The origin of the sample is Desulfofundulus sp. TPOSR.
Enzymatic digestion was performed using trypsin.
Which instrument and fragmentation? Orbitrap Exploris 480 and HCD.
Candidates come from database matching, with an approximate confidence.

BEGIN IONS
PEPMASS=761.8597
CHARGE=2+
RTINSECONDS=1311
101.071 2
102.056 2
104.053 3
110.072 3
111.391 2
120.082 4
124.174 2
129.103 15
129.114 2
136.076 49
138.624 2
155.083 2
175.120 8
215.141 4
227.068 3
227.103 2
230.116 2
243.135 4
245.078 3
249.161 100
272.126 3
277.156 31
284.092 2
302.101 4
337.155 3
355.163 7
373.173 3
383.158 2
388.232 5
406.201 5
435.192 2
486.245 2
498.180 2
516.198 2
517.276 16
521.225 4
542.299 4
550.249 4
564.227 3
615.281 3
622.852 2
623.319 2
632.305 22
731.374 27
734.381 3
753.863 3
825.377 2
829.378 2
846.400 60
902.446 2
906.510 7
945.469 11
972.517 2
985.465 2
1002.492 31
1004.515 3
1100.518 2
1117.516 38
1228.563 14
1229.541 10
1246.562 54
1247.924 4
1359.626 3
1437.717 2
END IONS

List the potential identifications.
YIEDGVDVDENVR (0.99)

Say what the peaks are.
immonium E = 102.056; immonium R = 129.114; immonium Y = 136.076; y1 = 175.120; internal-IE-CO = 215.141; internal-ED-H2O = 227.068; internal-IE = 243.135; internal-ED = 245.078; a2 = 249.161; internal-DGV = 272.126; b2 = 277.156; internal-EDG-H2O = 284.092; internal-EDG = 302.101; y3 = 388.232; b3 = 406.201; y4 = 517.276; b4 = 521.225; y5-NH3 = 615.281; y5 = 632.305; y6 = 731.374; y7-NH3 = 829.378; y7 = 846.400; y8 = 945.469; y9-NH3 = 985.465; y9 = 1002.492; y10 = 1117.516; y11-H2O = 1228.563; y11-NH3 = 1229.541; y11 = 1246.562

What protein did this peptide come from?
Aspartate--tRNA(Asp/Asn) ligase (aspS, A0A6N7IQ73, Desulfofundulus thermobenzoicus), residues 120 to 132 (other genes whose proteins hold it: 1).